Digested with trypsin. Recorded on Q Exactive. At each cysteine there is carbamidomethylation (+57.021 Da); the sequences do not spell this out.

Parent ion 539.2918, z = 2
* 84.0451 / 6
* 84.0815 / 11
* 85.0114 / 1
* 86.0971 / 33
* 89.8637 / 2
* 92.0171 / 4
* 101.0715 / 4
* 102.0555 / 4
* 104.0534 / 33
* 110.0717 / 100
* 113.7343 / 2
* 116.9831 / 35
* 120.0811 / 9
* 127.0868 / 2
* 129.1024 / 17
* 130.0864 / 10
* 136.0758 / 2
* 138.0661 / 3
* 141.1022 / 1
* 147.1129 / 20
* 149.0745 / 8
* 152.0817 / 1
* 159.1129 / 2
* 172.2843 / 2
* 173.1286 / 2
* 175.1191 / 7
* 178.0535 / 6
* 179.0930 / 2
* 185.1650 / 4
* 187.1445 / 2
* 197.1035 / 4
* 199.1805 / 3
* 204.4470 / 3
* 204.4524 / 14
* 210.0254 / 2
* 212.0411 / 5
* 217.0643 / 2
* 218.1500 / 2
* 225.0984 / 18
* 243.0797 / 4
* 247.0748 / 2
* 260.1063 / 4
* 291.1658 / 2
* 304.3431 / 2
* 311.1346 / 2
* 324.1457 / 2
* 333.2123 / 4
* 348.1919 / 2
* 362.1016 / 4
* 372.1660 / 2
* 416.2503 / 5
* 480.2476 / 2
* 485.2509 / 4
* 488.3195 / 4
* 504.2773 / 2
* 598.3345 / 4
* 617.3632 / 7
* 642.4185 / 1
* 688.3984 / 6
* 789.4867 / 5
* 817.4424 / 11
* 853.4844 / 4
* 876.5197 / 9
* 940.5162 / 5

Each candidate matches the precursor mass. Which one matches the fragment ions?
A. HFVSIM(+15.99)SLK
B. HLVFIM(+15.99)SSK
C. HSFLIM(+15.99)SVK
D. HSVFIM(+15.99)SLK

C, which is HSFLIM(+15.99)SVK. Matches (b and y ions) = 2 for A, 2 for B, 9 for C and 4 for D.

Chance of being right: 0.99
Peak labels: 147.11 y1 +K, 333.21 y3 +SV, 480.25 y4 +M(+15.99), 853.48 y7 +FLI, 940.52 y8 +S, 225.10 b2 +HS, 372.17 b3 +F, 485.25 b4 +L, 598.33 b5 +I, 129.10 y1-H2O, 130.09 y1-NH3, 416.25 y4-CH4SO, 642.42 y6-CH4SO, 789.49 y7-CH4SO, 876.52 y8-CH4SO, 197.10 a2, 348.19 internal SFL, 84.08 imm. K-NH3, 86.10 imm. L/I, 104.05 imm. M, 110.07 imm. H, 120.08 imm. F